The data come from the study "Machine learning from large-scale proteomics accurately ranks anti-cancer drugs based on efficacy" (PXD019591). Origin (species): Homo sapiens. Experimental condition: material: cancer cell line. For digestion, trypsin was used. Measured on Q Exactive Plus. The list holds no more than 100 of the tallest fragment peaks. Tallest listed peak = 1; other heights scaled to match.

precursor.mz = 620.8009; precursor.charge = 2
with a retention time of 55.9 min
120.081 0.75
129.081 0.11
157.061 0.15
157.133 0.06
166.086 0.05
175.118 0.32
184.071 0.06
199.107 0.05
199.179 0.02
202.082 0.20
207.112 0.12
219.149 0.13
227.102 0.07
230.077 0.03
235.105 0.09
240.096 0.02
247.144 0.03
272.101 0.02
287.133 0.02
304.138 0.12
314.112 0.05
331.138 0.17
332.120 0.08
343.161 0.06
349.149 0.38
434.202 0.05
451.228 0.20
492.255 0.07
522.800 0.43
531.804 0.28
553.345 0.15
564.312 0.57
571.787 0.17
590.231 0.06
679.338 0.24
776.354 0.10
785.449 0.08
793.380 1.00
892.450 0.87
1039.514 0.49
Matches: no confident match
Measured neutral mass: 1239.587 Da